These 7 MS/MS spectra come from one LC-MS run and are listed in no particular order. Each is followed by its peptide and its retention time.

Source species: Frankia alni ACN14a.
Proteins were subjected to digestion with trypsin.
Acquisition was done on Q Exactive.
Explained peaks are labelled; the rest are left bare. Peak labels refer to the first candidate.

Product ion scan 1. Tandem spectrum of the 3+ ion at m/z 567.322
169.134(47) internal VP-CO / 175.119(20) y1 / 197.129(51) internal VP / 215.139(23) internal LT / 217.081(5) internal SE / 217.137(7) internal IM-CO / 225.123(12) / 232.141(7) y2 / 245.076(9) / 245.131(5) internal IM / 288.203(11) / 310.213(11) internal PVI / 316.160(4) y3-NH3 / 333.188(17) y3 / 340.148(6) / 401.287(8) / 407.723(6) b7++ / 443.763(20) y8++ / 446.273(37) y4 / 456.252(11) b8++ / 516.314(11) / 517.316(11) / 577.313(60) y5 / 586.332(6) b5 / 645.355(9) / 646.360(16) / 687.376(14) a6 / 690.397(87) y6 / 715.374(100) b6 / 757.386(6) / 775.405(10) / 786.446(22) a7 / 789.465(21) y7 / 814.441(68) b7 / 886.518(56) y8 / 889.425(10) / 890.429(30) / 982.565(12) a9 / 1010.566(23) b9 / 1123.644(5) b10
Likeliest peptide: LRQTSEVPVIMLTGR
ID confidence: 99%
RT: 44.9 min

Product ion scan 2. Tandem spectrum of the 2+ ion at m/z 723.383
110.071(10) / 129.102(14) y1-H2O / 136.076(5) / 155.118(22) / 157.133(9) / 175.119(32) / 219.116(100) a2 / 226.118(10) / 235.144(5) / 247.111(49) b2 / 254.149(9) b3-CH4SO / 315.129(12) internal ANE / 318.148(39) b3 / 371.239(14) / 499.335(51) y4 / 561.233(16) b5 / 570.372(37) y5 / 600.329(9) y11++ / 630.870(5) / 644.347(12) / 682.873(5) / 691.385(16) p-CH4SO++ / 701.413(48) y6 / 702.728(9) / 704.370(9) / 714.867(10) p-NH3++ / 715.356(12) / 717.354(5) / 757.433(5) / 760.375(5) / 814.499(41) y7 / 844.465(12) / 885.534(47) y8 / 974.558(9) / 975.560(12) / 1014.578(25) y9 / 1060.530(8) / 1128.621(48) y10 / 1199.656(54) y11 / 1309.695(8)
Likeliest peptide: M[+15.9949]VANEALMAPVRK
ID confidence: 99%
RT: 27.7 min

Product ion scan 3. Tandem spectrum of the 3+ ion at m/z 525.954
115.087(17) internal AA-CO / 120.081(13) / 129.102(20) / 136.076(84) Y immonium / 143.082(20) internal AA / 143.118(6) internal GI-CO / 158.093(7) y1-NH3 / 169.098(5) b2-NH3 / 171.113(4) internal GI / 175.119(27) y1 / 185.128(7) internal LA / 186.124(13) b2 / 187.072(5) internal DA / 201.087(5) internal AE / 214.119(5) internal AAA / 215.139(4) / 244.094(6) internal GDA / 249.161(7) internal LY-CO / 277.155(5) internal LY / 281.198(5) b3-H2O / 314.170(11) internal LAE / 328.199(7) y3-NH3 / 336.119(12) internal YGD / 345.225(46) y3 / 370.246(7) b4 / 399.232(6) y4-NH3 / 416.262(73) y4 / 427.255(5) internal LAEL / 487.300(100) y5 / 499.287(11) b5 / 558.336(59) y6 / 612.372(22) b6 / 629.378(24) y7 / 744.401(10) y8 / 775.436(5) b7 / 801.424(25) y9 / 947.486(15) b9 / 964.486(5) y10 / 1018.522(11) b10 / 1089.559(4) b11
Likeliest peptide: GKLAELYGDAAAAGIR
ID confidence: 99%
RT: 42.2 min

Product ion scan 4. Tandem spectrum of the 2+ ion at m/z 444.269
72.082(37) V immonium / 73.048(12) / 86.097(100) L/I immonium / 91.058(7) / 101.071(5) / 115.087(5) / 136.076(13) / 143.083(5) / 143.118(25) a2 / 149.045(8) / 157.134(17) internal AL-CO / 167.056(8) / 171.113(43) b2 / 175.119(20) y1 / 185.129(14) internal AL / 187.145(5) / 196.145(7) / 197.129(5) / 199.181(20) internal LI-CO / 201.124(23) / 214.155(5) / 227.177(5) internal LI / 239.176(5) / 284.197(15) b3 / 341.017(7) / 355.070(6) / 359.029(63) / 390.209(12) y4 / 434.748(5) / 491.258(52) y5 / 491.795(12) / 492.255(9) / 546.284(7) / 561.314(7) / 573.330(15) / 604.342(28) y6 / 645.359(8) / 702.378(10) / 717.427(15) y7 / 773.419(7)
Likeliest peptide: VALITGGTR
ID confidence: 99%
RT: 29.0 min

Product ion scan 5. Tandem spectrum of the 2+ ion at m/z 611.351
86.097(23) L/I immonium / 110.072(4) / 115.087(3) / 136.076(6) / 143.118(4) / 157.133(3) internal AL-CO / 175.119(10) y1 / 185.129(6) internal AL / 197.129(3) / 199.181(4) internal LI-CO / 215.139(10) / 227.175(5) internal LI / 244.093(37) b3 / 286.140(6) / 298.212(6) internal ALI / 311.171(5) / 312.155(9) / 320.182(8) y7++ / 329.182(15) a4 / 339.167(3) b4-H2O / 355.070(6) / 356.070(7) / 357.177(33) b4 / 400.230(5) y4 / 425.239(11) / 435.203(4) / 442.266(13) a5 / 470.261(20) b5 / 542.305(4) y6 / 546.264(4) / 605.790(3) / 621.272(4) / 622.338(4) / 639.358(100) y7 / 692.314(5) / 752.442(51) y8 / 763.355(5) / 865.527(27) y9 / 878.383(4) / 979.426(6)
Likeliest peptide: GDALILPAAGPAR
ID confidence: 99%
RT: 44.1 min

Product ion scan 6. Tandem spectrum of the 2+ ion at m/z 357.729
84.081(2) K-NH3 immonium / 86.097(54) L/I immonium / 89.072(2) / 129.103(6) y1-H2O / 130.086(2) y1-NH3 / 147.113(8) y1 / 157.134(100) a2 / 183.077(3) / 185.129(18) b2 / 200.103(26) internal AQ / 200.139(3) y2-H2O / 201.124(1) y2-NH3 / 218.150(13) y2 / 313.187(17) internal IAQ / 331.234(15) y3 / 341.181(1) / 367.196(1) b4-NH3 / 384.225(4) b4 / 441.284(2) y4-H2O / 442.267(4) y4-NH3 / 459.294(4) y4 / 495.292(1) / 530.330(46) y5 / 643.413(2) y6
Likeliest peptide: AIAQLAK
ID confidence: 99%
RT: 21.1 min

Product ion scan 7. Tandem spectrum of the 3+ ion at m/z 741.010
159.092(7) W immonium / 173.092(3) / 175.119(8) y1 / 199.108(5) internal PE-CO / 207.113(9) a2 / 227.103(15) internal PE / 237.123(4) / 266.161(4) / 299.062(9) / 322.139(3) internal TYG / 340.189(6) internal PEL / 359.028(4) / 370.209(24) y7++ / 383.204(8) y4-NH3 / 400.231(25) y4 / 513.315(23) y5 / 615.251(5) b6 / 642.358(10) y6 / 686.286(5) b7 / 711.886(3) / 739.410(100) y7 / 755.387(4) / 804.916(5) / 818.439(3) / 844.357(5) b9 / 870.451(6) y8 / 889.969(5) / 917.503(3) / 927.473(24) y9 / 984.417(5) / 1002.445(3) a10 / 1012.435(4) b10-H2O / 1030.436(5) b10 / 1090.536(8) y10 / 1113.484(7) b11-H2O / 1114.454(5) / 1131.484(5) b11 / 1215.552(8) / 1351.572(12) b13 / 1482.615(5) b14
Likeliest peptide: AYGGEHAGTWTYGMPELPGAR
ID confidence: 99%
RT: 47.8 min